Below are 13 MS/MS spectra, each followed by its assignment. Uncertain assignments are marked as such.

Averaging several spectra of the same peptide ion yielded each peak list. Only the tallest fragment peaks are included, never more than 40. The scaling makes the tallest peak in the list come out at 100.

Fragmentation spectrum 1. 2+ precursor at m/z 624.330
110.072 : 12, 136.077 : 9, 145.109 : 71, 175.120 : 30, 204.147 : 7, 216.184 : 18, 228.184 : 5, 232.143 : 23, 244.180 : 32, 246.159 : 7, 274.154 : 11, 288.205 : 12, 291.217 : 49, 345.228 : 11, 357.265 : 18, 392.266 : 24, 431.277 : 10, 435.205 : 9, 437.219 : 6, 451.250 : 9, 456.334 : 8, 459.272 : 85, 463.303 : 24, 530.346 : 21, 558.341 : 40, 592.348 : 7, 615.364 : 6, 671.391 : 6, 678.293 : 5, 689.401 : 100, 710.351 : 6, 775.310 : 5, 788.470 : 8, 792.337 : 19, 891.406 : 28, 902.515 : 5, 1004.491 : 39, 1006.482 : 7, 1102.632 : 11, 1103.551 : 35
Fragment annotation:
175.120: y1
435.205: y3
678.293: y5
792.337: y6
891.406: y7
1004.491: y8
244.180: b1
357.265: b2
456.334: b3
775.310: y6-NH3
216.184: a1
145.109: whole tag
Proposed sequence: [iTRAQ4plex]-VIVNNEMER - 99%

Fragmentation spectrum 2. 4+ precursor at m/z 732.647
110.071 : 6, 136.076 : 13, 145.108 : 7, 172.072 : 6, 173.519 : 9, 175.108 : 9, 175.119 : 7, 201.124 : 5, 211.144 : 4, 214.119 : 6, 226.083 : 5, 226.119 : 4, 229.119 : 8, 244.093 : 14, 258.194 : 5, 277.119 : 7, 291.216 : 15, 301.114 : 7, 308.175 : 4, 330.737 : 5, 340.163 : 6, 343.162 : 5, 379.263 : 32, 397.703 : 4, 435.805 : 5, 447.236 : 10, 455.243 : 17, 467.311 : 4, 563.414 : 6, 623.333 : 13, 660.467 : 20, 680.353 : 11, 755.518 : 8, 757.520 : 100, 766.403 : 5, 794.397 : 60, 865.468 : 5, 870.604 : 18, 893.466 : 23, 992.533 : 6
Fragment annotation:
291.216: y1
563.414: y2
660.467: y3
330.737: y3++
757.520: y4
379.263: y4++
870.604: y5
435.805: y5++
308.175: b1
455.243: b2
623.333: b4
680.353: b5
794.397: b6
893.466: b7
992.533: b8
766.403: a6
865.468: a7
172.072: internal GN
211.144: internal LP
214.119: internal NV
226.083: internal NE-H2O
226.119: internal PAG
244.093: internal NE
277.119: internal FE
301.114: internal NEG
340.163: internal PAGN
343.162: internal VNE
467.311: internal PPK[iTRAQ4plex]
136.076: Imm-Y
145.108: whole tag
Proposed sequence: [iTRAQ4plex]-YFPAGNVVNEGFFEENVLPPK[iTRAQ4plex]K[iTRAQ4plex] - 99%

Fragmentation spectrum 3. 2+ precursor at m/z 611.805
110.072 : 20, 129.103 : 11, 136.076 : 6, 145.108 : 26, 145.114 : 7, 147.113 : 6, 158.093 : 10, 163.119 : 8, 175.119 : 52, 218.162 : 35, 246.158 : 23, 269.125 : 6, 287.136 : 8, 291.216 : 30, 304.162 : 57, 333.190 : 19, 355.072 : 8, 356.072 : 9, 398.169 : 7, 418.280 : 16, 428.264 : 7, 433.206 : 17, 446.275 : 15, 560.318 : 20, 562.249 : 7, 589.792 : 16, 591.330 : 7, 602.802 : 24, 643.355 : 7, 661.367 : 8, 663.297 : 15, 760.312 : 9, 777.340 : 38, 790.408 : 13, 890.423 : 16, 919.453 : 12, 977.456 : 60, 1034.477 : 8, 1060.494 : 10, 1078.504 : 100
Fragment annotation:
175.119: y1
304.162: y2
433.206: y3
562.249: y4
663.297: y5
777.340: y6
890.423: y7
977.456: y8
246.158: b1
333.190: b2
446.275: b3
560.318: b4
661.367: b5
790.408: b6
919.453: b7
158.093: y1-NH3
287.136: y2-NH3
760.312: y6-NH3
428.264: b3-H2O
643.355: b5-H2O
218.162: a1
418.280: a3
602.802: prec-H2O++
145.108: whole tag
Proposed sequence: [iTRAQ4plex]-TSINTEEER - 99%

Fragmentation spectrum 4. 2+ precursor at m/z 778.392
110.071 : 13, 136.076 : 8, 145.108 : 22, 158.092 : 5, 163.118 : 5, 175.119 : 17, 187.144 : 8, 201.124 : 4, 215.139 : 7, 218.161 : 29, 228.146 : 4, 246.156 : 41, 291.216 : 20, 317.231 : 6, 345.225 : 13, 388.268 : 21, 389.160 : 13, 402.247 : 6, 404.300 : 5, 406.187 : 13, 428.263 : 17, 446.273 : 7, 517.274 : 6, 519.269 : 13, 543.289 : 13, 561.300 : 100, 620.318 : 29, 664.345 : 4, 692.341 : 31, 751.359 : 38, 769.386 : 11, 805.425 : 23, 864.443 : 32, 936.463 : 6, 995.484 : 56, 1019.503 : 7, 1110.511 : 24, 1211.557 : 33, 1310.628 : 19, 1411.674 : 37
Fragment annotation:
175.119: y1
406.187: y3
519.269: y4
620.318: y5
751.359: y6
864.443: y7
995.484: y8
1110.511: y9
1211.557: y10
246.156: b1
345.225: b2
446.273: b3
561.300: b4
692.341: b5
805.425: b6
936.463: b7
1310.628: b10
158.092: y1-NH3
228.146: y2-H2O
389.160: y3-NH3
428.263: b3-H2O
543.289: b4-H2O
1019.503: b8-H2O
218.161: a1
317.231: a2
664.345: a5
769.386: prec-H2O++
187.144: internal TI-CO
201.124: internal VT
215.139: internal TI
145.108: whole tag
Proposed sequence: [iTRAQ4plex]-TVTDMLMTIC[Carbamidomethyl]AR - 99%

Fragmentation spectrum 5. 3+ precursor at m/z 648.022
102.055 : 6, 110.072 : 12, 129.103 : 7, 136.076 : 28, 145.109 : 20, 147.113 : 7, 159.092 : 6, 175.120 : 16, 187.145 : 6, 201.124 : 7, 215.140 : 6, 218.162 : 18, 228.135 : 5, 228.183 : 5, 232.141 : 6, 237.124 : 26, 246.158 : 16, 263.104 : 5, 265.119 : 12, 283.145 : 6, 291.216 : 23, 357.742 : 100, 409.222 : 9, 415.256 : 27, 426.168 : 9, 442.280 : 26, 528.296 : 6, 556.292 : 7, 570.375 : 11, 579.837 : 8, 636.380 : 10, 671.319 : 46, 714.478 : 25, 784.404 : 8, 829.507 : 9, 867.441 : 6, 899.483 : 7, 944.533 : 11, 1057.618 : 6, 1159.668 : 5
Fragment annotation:
175.120: y1
232.141: y2
442.280: y4
714.478: y5
357.742: y5++
829.507: y6
415.256: y6++
944.533: y7
1057.618: y8
579.837: y9++
636.380: y10++
246.158: b1
409.222: b2
556.292: b3
671.319: b4
784.404: b5
867.441: b6-H2O
218.162: a1
528.296: a3
187.145: internal IT-CO
215.140: internal IT
263.104: internal FD
426.168: internal YFD
136.076: Imm-Y
145.109: whole tag
Proposed sequence: [iTRAQ4plex]-TYFDITIDDK[iTRAQ4plex]PLGR - 99%

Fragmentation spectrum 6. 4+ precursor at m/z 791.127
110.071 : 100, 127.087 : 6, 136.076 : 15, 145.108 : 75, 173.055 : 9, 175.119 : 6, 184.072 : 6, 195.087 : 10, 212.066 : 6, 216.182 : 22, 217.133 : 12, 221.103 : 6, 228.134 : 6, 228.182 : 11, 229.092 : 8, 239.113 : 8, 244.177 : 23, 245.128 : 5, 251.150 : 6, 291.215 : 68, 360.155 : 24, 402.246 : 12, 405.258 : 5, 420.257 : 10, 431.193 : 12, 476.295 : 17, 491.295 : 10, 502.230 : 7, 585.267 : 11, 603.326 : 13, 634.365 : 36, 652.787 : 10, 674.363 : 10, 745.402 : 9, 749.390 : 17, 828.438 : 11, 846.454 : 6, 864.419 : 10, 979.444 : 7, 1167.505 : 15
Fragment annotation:
291.215: y1
476.295: y3
634.365: y5
749.390: y6
864.419: y7
979.444: y8
1167.505: y10
652.787: y11++
244.177: b1
603.326: b4
674.363: b5
745.402: b6
846.454: b7
402.246: y2-NH3
828.438: b7-H2O
216.182: a1
173.055: internal DG
195.087: internal HG
217.133: internal PF-CO
221.103: internal HT-H2O
239.113: internal HT
245.128: internal PF
251.150: internal LH
360.155: internal PFD
431.193: internal PFDA
502.230: internal PFDAA
110.071: Imm-H
145.108: whole tag
Proposed sequence: [iTRAQ4plex]-VPFDAATLHTSTAMAAQHGMDDDGTGQK[iTRAQ4plex] - 90%

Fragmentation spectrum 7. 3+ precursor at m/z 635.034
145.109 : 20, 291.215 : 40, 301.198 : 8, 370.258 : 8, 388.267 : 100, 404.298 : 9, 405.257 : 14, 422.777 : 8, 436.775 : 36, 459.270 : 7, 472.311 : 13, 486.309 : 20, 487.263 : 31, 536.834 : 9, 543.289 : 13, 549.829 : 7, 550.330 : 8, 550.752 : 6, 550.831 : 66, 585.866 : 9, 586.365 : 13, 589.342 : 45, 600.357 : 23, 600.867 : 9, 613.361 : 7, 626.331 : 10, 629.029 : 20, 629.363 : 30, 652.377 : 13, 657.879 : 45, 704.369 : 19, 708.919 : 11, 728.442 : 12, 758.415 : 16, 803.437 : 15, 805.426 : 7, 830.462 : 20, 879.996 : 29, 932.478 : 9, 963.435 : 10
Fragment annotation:
291.215: y1
388.267: y2
589.342: y4
704.369: y5
803.437: y6
932.478: y7
652.377: y9++
708.919: y10++
830.462: y12++
487.263: b3
436.775: b5++
486.309: b6++
550.831: b7++
657.879: b9++
758.415: b11++
370.258: y2-H2O
459.270: a3
629.029: prec-H2O+++
629.363: prec-NH3+++
145.109: whole tag
Proposed sequence: [iTRAQ4plex]-VNEIK[iTRAQ4plex]VEVDSNPK[iTRAQ4plex] - 99%

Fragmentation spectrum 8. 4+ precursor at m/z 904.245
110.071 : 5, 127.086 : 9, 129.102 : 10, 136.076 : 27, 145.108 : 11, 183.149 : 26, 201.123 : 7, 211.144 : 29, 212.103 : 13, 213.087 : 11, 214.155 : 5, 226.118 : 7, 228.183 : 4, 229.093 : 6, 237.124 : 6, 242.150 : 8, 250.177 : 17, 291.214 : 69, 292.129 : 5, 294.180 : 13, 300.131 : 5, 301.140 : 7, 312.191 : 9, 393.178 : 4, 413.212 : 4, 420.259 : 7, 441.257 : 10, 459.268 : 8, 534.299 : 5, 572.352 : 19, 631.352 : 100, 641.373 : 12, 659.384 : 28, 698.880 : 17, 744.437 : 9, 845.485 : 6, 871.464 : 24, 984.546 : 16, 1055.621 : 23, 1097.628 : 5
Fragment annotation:
291.214: y1
420.259: y2
534.299: y3
631.352: y4
744.437: y5
845.485: y6
1055.621: y8
459.268: b3
572.352: b4
659.384: b5
871.464: b7
984.546: b8
1097.628: b9
441.257: b3-H2O
183.149: internal IP-CO
201.123: internal IS
211.144: internal IP
212.103: internal PN
213.087: internal PD
214.155: internal QI-CO
229.093: internal NN
242.150: internal QI
292.129: internal YQ
294.180: internal PLT-H2O
300.131: internal NNA
312.191: internal PLT
393.178: internal QTY
413.212: internal INNA
136.076: Imm-Y
145.108: whole tag
Proposed sequence: [iTRAQ4plex]-VNTISPDIINNAIESSQTYQIIPLTIPNEK[iTRAQ4plex] - 90%

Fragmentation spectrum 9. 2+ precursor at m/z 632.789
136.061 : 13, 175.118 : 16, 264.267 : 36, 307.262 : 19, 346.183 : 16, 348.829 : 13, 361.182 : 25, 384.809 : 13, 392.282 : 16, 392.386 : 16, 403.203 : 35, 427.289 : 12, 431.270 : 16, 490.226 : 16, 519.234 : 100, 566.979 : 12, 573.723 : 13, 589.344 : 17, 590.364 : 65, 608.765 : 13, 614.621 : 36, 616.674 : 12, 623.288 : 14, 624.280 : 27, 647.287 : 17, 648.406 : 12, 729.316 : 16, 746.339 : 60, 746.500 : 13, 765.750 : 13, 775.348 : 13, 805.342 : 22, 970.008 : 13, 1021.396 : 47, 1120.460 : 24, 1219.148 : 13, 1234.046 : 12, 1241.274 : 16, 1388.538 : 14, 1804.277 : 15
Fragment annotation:
175.118: y1
361.182: y3
490.226: y4
746.339: y6
1021.396: y8
519.234: b3
647.287: b4
775.348: b5
729.316: y6-NH3
Proposed sequence: [iTRAQ4plex]-VC[Carbamidomethyl]DQQEGER - 99%

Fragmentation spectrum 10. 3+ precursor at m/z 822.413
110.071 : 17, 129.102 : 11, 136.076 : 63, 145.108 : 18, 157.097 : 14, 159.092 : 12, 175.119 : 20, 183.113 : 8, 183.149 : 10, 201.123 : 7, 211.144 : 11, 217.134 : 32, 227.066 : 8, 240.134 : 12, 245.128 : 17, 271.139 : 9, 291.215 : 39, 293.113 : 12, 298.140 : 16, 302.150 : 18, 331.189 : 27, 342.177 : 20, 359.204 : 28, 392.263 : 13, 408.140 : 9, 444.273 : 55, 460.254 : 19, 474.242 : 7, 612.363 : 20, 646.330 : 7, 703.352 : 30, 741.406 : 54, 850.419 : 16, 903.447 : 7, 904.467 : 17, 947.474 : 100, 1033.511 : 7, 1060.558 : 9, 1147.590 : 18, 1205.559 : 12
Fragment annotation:
175.119: y1
359.204: y3
460.254: y4
646.330: y5
703.352: y6
850.419: y7
947.474: y8
474.242: y8++
1060.558: y9
1147.590: y10
331.189: b1
444.273: b2
612.363: b4
741.406: b5
904.467: b6
1033.511: b7
1205.559: b9
342.177: y3-NH3
183.113: internal LS-H2O
183.149: internal LP-CO
201.123: internal LS
211.144: internal LP
217.134: internal PF-CO
245.128: internal PF
293.113: internal EY
298.140: internal PAE
302.150: internal PFG
408.140: internal YED
136.076: Imm-Y
159.092: Imm-W
145.108: whole tag
Proposed sequence: [iTRAQ4plex]-WLPAEYEDGLSLPFGWTPSR - 99%

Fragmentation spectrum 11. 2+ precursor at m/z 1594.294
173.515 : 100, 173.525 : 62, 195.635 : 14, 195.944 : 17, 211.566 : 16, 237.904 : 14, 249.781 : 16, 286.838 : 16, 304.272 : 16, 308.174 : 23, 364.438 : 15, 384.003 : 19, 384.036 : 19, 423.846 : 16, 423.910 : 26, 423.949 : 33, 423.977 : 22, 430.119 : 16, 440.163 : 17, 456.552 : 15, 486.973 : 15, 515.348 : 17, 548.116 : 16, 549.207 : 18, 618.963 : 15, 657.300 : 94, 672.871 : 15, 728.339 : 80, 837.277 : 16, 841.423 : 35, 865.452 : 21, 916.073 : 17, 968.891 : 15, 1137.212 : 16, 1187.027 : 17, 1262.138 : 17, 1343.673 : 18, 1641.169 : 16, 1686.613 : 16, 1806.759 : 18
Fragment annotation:
865.452: y9
308.174: b1
657.300: b4
728.339: b5
841.423: b6
Proposed sequence: [iTRAQ4plex]-YFSDAITNDPLDHVLYSNLSGAFASLGR - 60%

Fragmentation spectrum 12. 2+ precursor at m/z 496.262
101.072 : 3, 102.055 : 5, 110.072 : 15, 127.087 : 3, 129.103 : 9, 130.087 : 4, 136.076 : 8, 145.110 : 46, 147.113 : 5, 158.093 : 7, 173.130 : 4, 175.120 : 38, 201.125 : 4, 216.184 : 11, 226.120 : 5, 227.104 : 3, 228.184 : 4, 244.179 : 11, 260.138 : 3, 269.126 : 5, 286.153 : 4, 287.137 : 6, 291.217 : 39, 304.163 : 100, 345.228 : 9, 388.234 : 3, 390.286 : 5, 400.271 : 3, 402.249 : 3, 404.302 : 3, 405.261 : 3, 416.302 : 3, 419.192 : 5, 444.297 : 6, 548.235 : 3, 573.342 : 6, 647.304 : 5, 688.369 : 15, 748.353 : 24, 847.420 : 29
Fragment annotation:
175.120: y1
304.163: y2
419.192: y3
548.235: y4
647.304: y5
748.353: y6
244.179: b1
345.228: b2
444.297: b3
573.342: b4
688.369: b5
158.093: y1-NH3
286.153: y2-H2O
287.137: y2-NH3
216.184: a1
416.302: a3
173.130: internal TV-CO
201.125: internal TV
102.055: Imm-E
145.110: whole tag
Proposed sequence: [iTRAQ4plex]-VTVEDER - 99%

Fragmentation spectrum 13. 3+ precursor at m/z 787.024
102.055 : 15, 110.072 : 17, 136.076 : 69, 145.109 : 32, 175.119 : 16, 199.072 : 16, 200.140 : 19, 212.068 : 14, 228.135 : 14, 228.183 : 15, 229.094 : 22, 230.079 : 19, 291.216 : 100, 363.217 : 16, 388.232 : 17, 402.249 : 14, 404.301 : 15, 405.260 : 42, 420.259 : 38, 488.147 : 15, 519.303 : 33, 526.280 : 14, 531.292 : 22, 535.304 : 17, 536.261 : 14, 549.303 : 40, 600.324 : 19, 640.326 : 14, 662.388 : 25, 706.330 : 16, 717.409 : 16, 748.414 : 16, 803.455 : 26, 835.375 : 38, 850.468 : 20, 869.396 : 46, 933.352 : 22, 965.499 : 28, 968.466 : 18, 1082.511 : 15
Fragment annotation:
291.216: y1
420.259: y2
549.303: y3
662.388: y4
850.468: y6
965.499: y7
640.326: y10++
536.261: b3
933.352: b6
402.249: y2-H2O
531.292: y3-H2O
706.330: b5-H3PO4
835.375: b6-H3PO4
229.094: internal NN
102.055: Imm-E
136.076: Imm-Y
145.109: whole tag
Proposed sequence: [iTRAQ4plex]-YNNS[Phospho]TEFQSVDSTIEEK[iTRAQ4plex] - 75% or [iTRAQ4plex]-YNNST[Phospho]EFQSVDSTIEEK[iTRAQ4plex] - 20%

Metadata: The sample analysed here came from Plasmodium falciparum. MS/MS fragmentation: HCD.